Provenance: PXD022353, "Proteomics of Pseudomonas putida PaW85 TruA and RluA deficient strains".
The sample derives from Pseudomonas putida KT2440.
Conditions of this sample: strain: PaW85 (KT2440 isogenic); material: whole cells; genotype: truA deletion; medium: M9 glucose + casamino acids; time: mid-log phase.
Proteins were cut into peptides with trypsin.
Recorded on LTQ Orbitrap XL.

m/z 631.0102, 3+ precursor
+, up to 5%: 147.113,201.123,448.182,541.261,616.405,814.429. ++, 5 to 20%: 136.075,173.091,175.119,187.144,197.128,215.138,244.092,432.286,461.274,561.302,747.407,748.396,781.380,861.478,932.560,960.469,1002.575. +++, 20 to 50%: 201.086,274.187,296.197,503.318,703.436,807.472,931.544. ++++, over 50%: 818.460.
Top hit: LTVFGQDQAIDSLATAIK
Chance of being right: 99%
Competing matches: -
PTMs: none; Formula: C84H139N21O28; Intensity explained: 69%; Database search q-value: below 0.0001; Protein's organism: Pseudomonas putida; Order not shown by the fragments: L1-T2, V3-F4, G5-Q8, T15-I17
Identified fragments: 147.113 (y1), 432.286 (y4), 503.318 (y5), 616.405 (y6), 703.436 (y7), 818.460 (y8), 931.544 (y9), 1002.575 (y10), 215.138 (b2), 461.274 (b4), 960.469 (b9), 197.128 (b2-18), 296.197 (b3-18), 187.144 (a2), 173.091 (int(AT)), 201.123 (int(TV)), 244.092 (int(QD)), 448.182 (int(FGQD))